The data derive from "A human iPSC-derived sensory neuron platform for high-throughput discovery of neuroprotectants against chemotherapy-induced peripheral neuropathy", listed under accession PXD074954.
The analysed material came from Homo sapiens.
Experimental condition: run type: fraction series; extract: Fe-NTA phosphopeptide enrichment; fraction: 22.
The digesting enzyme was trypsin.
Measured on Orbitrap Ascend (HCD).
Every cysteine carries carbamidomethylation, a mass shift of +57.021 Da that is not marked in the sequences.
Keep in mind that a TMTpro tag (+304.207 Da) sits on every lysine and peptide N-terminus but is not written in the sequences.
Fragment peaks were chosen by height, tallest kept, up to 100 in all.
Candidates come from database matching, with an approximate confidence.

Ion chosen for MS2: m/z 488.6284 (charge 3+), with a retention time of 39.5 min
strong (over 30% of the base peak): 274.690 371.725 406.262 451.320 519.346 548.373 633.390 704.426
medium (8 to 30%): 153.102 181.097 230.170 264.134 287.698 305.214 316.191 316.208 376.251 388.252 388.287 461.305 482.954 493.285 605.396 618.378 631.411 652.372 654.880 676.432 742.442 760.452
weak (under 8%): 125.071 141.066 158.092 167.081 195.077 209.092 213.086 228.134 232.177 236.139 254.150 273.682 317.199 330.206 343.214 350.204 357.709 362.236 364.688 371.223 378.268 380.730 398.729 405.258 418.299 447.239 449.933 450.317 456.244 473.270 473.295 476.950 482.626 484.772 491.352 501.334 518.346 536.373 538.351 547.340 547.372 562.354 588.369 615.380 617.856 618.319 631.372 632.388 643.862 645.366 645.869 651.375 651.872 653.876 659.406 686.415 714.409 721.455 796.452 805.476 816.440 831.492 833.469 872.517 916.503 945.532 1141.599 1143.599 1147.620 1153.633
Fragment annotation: {"633.39": "b3", "451.32": "y1", "519.35": "b2", "548.37": "y2", "406.26": "b1", "704.43": "b4", "371.73": "y4-H2O++", "274.69": "y2++", "742.44": "y4-H2O", "305.21": "whole tag", "760.45": "y4", "482.95": "precursor-NH3+++", "181.10": "T[Dehydrated]P internal", "631.41": "y3", "316.21": "y3++", "153.10": "T[Dehydrated]P-CO internal", "605.40": "a3", "676.43": "a4", "482.63": "precursor-H2O+++", "833.47": "b5", "831.49": "y5", "615.38": "b3-H2O", "380.73": "y4++", "501.33": "b2-H2O", "491.35": "a2", "945.53": "y6", "195.08": "ET[Dehydrated]-H2O internal", "228.13": "LN internal", "378.27": "a1", "916.50": "b6", "473.27": "y6++", "805.48": "a5", "816.44": "b5-NH3", "686.42": "b4-H2O", "213.09": "ET[Dehydrated] internal"}
Interpretation: TLNAET[Dehydrated]PK (confidence 90%)
Molecular formula: C53[13C]14H112N12[15N]4O19
Mass error: -0.5 ppm
Intensity explained: 67%
Backbone bonds with an ion: 7 of 7
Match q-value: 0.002
From protein: 7SK snRNA methylphosphate capping enzyme (MEPCE, Q7L2J0)
Position in protein: 208-215
Residues the ladder does not order: none